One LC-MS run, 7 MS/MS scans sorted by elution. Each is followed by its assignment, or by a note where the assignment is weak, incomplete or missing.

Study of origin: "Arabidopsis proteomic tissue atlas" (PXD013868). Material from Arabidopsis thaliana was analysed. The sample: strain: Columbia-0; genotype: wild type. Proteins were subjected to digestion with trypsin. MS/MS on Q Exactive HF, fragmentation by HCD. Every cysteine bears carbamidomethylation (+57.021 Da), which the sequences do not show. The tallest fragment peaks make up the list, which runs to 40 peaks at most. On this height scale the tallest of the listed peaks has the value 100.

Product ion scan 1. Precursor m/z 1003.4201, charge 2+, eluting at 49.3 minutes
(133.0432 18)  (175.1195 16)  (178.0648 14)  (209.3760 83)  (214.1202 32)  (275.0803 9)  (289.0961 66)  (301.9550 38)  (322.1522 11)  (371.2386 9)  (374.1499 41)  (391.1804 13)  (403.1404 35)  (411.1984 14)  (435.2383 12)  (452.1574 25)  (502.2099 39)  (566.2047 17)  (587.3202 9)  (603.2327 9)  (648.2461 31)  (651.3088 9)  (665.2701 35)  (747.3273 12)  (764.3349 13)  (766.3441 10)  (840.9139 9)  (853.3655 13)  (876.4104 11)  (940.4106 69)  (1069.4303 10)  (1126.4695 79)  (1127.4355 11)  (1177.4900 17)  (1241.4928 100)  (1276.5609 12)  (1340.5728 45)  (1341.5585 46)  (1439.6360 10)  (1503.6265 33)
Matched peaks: 175.12 = y1 +R; 322.15 = y2 +M[+15.9949]; 435.24 = y3 +L; 651.31 = y5 +TD; 766.34 = y6 +D; 853.37 = y7 +S; 940.41 = y8 +S; 1069.43 = y9 +E; 1126.47 = y10 +G; 1241.49 = y11 +D; 1340.57 = y12 +V; 1503.63 = y13 +Y; 214.12 = b2 +VN; 374.15 = b3 +C; 502.21 = b4 +Q; 665.27 = b5 +Y; 764.33 = b6 +V; 371.24 = y3-CH4SO; 876.41 = y8-CH4SO; 1177.49 = y11-CH4SO; 1276.56 = y12-CH4SO; 1439.64 = y13-CH4SO; 648.25 = b5-NH3; 747.33 = b6-NH3; 275.08 = internal NC; 289.10 = internal CQ; 403.14 = internal NCQ; 452.16 = internal CQY; 566.20 = internal NCQY; 133.04 = Imm-C(cam)
Sequences that fit: {"VNCQYVDGESSDTDLM[+15.9949]R via the M+1 peak": 0.99}
Calculated mass: 2003.8201 Da | Bonds covered: 14 of 16

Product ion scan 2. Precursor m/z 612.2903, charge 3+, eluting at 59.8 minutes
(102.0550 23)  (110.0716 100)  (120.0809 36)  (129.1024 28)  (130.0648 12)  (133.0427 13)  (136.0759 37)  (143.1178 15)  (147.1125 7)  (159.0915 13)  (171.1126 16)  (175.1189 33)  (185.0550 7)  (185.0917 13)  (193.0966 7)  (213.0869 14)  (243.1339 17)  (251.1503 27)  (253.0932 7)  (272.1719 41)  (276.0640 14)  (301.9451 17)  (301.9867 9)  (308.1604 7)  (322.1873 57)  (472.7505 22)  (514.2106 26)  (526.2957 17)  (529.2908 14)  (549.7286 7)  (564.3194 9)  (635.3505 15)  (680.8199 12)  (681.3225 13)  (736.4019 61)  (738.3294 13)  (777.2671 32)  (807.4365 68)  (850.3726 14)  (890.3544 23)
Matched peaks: 175.12 = y1 +R; 322.19 = y2 +F; 564.32 = y4 +LE; 635.35 = y5 +A; 736.40 = y6 +T; 807.44 = y7 +A; 472.75 = y8²⁺ +H; 529.29 = y9²⁺ +L; 276.06 = b2 +CD; 777.27 = b6; 890.35 = b7 +L; 514.21 = b8²⁺ +H; 549.73 = b9²⁺ +A; 133.04 = a1; 243.13 = internal LE; 251.15 = internal LH; 102.06 = Imm-E; 110.07 = Imm-H; 120.08 = Imm-F
Sequences that fit: {"CDKEEDLHATALEFR via the M+1 peak": 0.99}
Calculated mass: 1832.8363 Da | Bonds covered: 9 of 14

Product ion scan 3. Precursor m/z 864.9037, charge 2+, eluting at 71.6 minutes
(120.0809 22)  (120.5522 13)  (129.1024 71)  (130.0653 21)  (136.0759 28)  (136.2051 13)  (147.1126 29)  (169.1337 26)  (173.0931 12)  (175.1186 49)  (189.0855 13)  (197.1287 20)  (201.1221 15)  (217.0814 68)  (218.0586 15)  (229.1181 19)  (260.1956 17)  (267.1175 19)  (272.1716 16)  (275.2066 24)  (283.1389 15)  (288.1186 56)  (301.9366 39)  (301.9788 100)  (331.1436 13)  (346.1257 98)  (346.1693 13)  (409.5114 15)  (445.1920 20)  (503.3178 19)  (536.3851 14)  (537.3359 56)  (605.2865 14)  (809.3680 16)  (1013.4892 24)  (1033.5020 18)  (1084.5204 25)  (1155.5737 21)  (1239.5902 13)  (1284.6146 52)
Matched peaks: 147.11 = y1 +K; 275.21 = y2 +K; 503.32 = y4 +VE; 1013.49 = y7 +YEW[+31.9898]; 1084.52 = y8 +A; 1155.57 = y9 +A; 1284.61 = y10 +E; 217.08 = b2 +TD; 346.13 = b3 +E; 445.19 = b4 +V; 129.10 = y1-H2O; 189.09 = a2; 136.08 = Imm-Y
Sequences that fit: {"TDEVEAAYEW[+31.9898]VEKK": 0.85}
Calculated mass: 1727.7890 Da | Bonds covered: 9 of 13

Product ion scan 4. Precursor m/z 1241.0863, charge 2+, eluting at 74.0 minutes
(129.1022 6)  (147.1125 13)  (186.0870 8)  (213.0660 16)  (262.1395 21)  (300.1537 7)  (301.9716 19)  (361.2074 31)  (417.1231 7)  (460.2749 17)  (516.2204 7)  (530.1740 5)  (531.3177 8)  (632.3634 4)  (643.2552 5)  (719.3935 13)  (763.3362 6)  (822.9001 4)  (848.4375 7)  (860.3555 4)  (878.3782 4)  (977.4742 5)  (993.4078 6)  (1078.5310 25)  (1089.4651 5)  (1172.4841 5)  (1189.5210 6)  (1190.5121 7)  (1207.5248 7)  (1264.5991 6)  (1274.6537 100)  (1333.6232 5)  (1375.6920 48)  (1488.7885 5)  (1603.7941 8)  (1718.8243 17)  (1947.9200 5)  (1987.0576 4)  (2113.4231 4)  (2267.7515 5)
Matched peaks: 147.11 = y1 +K; 262.14 = y2 +D; 361.21 = y3 +V; 460.27 = y4 +V; 531.32 = y5 +A; 632.36 = y6 +T; 719.39 = y7 +S; 848.44 = y8 +E; 977.47 = y9 +E; 1078.53 = y10 +T; 1274.65 = y12 +PV; 1375.69 = y13 +T; 1488.79 = y14 +I; 1603.79 = y15 +D; 1718.82 = y16 +D; 1947.92 = y18 +TQ; 186.09 = b2 +AN; 763.34 = b7; 878.38 = b8 +D; 993.41 = b9 +D; 1207.52 = b11 +IT; 129.10 = y1-H2O; 516.22 = b5-H2O; 860.36 = b8-H2O; 1089.47 = b10-NH3; 1189.52 = b11-H2O; 1190.51 = b11-NH3
Sequences that fit: {"ANW[+3.9949]GTTQDDITPVTEESTAVVDK": 0.85}
Calculated mass: 2480.1555 Da | Bonds covered: 17 of 22

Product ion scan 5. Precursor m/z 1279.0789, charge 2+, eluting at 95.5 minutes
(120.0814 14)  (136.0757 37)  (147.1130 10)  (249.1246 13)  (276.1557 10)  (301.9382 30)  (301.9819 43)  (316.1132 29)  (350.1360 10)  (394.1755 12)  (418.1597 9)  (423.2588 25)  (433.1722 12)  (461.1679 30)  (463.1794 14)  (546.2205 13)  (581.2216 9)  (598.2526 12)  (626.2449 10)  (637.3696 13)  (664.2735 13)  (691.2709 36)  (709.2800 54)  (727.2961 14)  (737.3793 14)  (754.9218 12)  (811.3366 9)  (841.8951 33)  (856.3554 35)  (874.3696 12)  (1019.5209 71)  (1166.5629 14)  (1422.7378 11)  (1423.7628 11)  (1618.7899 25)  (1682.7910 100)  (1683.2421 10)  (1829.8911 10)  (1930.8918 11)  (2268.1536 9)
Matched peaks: 147.11 = y1 +K; 276.16 = y2 +E; 737.38 = y6; 1019.52 = y10; 1166.56 = y11 +F; 1682.79 = y17; 841.90 = y17²⁺; 1930.89 = y19 +TF; 316.11 = b3 +EGE; 626.24 = b5 +YF; 727.30 = b6 +T; 874.37 = b7 +F; 1618.79 = y17-CH4SO; 461.17 = b4-H2O; 709.28 = b6-H2O; 856.36 = b7-H2O; 598.25 = a5; 249.12 = internal FT; 350.14 = internal GEY; 120.08 = Imm-F; 136.08 = Imm-Y
Sequences that fit: {"EGEYFTFPGGGTM[+15.9949]FPGGAGQYIEK via the M+1 peak": 0.85}
Calculated mass: 2555.1315 Da | Bonds covered: 9 of 23

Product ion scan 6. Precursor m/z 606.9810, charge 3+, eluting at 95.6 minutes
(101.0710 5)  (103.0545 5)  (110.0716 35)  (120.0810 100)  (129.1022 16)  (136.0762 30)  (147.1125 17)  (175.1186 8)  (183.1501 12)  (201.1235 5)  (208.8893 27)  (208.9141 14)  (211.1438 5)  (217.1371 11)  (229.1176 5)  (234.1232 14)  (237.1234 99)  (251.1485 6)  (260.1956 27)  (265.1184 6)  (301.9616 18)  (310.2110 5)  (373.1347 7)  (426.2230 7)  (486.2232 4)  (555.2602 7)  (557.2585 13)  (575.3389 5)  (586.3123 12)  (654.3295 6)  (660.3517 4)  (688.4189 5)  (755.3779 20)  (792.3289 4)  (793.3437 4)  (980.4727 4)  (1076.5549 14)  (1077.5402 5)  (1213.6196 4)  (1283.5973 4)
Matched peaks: 147.11 = y1 +K; 260.20 = y2 +I; 575.34 = y5 +ISD; 688.42 = y6 +I; 1076.55 = y9 +AW[+15.9949]D; 1213.62 = y10 +H; 265.12 = b2 +TY; 129.10 = y1-H2O; 557.26 = b9-H2O²⁺; 237.12 = a2; 201.12 = internal IS; 229.12 = internal DL; 251.15 = internal LH; 110.07 = Imm-H; 136.08 = Imm-Y
Sequences that fit: {"TYDLLHAW[+15.9949]DIISDIK": 0.70}

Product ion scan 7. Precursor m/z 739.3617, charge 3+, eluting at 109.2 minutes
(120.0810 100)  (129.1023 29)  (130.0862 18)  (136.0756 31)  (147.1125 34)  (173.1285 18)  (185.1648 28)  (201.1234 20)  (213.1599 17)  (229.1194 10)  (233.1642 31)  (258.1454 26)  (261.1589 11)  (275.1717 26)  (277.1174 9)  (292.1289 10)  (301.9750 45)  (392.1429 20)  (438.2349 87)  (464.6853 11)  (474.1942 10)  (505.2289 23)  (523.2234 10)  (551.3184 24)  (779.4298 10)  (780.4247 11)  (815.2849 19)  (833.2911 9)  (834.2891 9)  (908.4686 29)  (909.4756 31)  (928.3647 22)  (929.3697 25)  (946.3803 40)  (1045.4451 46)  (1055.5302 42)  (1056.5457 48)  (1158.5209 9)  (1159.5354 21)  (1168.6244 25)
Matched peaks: 147.11 = y1 +K; 275.17 = y2 +Q; 438.23 = y3 +Y; 551.32 = y4 +I; 779.43 = y6 +DL; 908.47 = y7 +E; 1055.53 = y8 +F; 1168.62 = y9 +L; 833.29 = b7; 946.38 = b8 +L; 1045.45 = b9 +V; 523.22 = b9²⁺; 1158.52 = b10 +L; 129.10 = y1-H2O; 130.09 = y1-NH3; 258.15 = y2-NH3; 815.28 = b7-H2O; 928.36 = b8-H2O; 464.69 = b8-H2O²⁺; 173.13 = internal SL-CO; 185.16 = internal LV-CO; 201.12 = internal SL; 213.16 = internal LV; 229.12 = internal DL; 233.16 = internal LF-CO; 261.16 = internal LF; 277.12 = internal FE; 292.13 = internal YQ; 392.14 = internal FED; 505.23 = internal LFED; 120.08 = Imm-F; 136.08 = Imm-Y; 834.29 = b7+i; 909.48 = y7+i; 929.37 = b8-H2O+i
Sequences that fit: {"M[+15.9949]CHAETSLVLFEDLIYQK via the M+3 peak": 0.98}
Calculated mass: 2212.0544 Da | Bonds covered: 10 of 17